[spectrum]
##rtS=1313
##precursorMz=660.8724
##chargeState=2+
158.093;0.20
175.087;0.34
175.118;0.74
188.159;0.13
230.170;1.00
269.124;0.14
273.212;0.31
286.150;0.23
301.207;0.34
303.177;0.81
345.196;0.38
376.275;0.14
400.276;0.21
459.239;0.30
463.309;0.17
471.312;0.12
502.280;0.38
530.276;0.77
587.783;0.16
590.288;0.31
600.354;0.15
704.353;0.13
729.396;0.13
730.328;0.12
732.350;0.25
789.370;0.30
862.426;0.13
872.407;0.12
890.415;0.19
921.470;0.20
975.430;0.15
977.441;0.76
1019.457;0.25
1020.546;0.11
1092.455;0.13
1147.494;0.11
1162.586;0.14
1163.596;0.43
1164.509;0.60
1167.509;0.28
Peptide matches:
#1 (tmt)-AVAEEESK(tmt) (99%)
Mods: a TMT 6/10/11-plex tag on the N-terminus and a TMT 6/10/11-plex tag on K8 | Precursor mass error: -2.7 ppm | Explained intensity: 24% | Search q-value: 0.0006 | Protein: Cytoplasmic 60S subunit biogenesis factor ZNF622 (ZNF622, Q969S3) | Residues: 56-63 | Stretches of unproven order: none
Fragment matches:
| m/z | ion |
|---|---|
| 376.275 | y1+ |
| 463.309 | y2+ |
| 921.470 | y6+ |
| 1020.546 | y7+ |
| 301.207 | b1+ |
| 400.276 | b2+ |
| 471.312 | b3+ |
| 600.354 | b4+ |
| 729.396 | b5+ |
| 273.212 | a1+ |
| 230.170 | cleaved tag |

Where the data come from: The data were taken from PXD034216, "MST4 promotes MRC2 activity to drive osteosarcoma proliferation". Sample species: Homo sapiens. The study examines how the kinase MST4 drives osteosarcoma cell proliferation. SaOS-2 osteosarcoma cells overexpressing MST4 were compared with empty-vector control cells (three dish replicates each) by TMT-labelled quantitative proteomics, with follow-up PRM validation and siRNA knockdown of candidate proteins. Conditions of this sample: strain: SaOS-2; material: osteosarcoma cells; tmt mix: MST4 overexpression and empty vector control, three replicates each. Proteins were digested with trypsin. Data were collected with HCD fragmentation on Orbitrap Fusion.